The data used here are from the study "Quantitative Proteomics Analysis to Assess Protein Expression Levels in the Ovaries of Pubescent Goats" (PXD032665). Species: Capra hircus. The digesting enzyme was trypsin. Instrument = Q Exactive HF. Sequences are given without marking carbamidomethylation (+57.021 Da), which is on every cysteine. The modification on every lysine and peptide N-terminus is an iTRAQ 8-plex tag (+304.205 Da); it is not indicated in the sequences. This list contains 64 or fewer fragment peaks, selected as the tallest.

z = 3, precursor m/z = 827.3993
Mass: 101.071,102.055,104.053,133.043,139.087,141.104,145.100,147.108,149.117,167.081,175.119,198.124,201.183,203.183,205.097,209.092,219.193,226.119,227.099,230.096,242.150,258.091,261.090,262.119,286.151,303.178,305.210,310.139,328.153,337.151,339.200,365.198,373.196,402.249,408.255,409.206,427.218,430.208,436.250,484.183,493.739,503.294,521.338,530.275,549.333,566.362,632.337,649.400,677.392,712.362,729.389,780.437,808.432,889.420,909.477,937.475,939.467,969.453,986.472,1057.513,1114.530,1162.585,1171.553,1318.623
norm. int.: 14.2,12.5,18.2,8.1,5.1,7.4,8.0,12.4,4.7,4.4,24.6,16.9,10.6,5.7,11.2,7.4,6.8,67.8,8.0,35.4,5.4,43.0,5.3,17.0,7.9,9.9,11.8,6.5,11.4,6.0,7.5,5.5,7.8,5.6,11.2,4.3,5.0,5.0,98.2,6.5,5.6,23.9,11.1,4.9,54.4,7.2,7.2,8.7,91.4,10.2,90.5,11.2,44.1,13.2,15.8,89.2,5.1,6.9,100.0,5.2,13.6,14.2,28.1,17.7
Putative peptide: MIQMEPQFGGAPCPETVQR
Reliability: almost certain
Chemical formula: C99[13C]7H170N29[15N]O32S3; Mass error: -8.2 ppm; Explained intensity: 88%; Observed mass: 2479.176 Da; Order not fixed by the main ion series: P6-Q7
Fragment assignments: y8 at 986.472, b1 at 436.250, b3 at 677.392, y6 at 729.389, b5 at 937.475, int(PQ) at 226.119, b2 at 549.333, b4 at 808.432, int(PC) at 258.091, int(PC-28) at 230.096, y11 at 1171.553, y1 at 175.119, y4 at 503.294, M immonium at 104.053, y12 at 1318.623, int(FGG) at 262.119, int(PQ-28) at 198.124, b7 at 1162.585, Q immonium at 101.071, y10 at 1114.530, y7 at 889.420, E immonium at 102.055, int(PET) at 328.153, a4 at 780.437, int(FG) at 205.097, a1 at 408.255, a2 at 521.338, y6-17 at 712.362, y2 at 303.178, a3 at 649.400, C(cam) immonium at 133.043, y2-17 at 286.151, y5 at 632.337, y8-17 at 969.453, int(PCPE) at 484.183, int(PET-18) at 310.139, y8^2 at 493.739, y3 at 402.249, y6^2 at 365.198, int(IQ) at 242.150, int(ME) at 261.090, y9 at 1057.513, int(PETV) at 427.218, int(PQFG) at 430.208